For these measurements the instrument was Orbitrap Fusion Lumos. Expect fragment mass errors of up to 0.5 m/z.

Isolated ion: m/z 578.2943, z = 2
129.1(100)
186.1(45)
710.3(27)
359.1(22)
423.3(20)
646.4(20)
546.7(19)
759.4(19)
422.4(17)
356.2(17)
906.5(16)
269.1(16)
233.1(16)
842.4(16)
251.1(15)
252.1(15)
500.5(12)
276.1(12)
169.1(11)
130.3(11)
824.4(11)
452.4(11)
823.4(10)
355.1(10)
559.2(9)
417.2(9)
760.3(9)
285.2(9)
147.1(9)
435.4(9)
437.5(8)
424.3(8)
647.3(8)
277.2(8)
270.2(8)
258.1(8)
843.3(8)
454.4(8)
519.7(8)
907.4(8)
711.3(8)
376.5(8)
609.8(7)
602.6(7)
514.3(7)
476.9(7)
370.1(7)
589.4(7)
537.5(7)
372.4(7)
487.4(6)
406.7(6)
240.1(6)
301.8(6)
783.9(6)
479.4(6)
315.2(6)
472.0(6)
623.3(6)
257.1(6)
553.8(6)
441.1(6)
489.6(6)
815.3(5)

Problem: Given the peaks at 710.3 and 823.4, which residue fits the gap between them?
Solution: The separation is 113.1, consistent with leucine or isoleucine (L/I) at residue mass 113.1.

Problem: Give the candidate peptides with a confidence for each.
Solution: GKM[Oxidation]LSSIM[Oxidation]EK 99%

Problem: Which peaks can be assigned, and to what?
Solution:
y_1-H2O+: 129.1
y_1+: 147.1
b_2-NH3+: 169.1
b_2+: 186.1
y_2-H2O+: 258.1
y_2+: 276.1
b_3-H2O+: 315.2
y_3+: 423.3
y_5+: 623.3
y_6+: 710.3
y_6+ M+1: 711.3
y_7+: 823.4